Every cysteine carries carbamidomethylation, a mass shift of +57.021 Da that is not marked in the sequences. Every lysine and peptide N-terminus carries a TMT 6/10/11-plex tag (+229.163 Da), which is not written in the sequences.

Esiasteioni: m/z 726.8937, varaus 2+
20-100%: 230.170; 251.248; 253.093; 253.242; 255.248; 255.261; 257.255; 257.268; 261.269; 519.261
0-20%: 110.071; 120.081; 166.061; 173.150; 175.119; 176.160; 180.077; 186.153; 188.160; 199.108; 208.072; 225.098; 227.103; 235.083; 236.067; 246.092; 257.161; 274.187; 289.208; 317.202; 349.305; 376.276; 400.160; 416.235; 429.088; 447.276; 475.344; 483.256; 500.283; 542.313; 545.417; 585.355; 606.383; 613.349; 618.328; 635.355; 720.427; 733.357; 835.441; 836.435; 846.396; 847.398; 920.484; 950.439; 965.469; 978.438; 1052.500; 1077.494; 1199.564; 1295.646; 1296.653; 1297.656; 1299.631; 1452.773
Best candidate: SSDVDNMVK (prob. 90%)
PTMs: only the fixed ones | Elemental formula: C55[13C]8H107N13[15N]2O21S | Mass error: +2.3 ppm | Backbone bonds with an ion: 7 of 8 | Precursor neutral mass: 1451.773 Da | Order taken from the database: S2-D3
Peak identities:
230.170 → tag ion
289.208 → a1
317.202 → b1
376.276 → y1
475.344 → y2
519.261 → b3
606.383 → y3
618.328 → b4
720.427 → y4
733.357 → b5
847.398 → b6
950.439 → a7
978.438 → b7
1452.773 → parent

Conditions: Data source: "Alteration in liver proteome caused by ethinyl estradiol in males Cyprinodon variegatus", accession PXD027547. Taxon: Cyprinodon variegatus. Sample conditions: run type: fraction series; material: liver; sex: male; TMT mix: 5 ethinyl estradiol 100 ng/L pools and 5 solvent control (DMSO) pools; time: 7 days exposure. Enzyme used for proteolysis: trypsin. Data acquired on LTQ Orbitrap Elite.